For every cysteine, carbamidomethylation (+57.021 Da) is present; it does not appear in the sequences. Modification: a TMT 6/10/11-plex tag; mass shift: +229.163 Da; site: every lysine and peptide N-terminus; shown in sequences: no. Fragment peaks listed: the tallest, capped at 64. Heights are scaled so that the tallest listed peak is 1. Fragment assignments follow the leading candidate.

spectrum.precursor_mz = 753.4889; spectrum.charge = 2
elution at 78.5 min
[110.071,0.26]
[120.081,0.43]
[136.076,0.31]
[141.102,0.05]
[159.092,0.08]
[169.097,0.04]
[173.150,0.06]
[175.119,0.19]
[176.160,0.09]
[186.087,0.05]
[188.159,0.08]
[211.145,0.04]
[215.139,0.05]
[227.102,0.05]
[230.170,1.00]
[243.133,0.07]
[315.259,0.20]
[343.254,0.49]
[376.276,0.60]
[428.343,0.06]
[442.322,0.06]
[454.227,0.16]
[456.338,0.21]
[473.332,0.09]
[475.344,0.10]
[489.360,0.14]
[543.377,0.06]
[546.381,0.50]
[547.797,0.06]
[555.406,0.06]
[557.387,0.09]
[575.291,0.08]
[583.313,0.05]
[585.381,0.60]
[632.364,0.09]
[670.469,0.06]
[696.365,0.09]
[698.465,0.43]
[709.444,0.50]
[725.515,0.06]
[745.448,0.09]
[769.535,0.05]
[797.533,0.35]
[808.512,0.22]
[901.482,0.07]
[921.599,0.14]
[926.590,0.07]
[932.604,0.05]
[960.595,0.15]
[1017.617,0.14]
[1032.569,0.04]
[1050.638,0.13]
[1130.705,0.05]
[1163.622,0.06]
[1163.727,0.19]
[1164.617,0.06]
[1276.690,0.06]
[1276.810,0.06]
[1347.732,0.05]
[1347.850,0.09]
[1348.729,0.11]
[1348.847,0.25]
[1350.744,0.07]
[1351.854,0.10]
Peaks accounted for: 376.276 [y1], 489.360 [y2], 546.381 [y3], 709.444 [y4], 808.512 [y5], 921.599 [y6], 1050.638 [y7], 1163.727 [y8], 343.254 [b1], 456.338 [b2], 585.381 [b3], 698.465 [b4], 797.533 [b5], 960.595 [b6], 1017.617 [b7], 1130.705 [b8], 315.259 [a1], 428.343 [a2], 557.387 [a3], 670.469 [a4], 769.535 [a5], 932.604 [a6], 215.139 [internal LE-CO], 243.133 [internal LE], 136.076 [Y immonium], 230.170 [intact tag]
Putative IDs: {"LLELVYGIK": "secure, 99%"}
Formula: C67[13C]8H126N12[15N]2O17
Intensity explained: 66%
Backbone bonds with an ion: 8 of 8
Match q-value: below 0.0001
Measured neutral mass: 1504.963 Da
Order taken from the database: none

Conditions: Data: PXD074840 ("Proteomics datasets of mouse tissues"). The analysed material came from Mus musculus. Sample conditions: strain: C57BL/6N; sex: male and female mixed in TMT set. The protein sample was treated with trypsin for digestion. Acquired on Orbitrap Exploris 240 with HCD.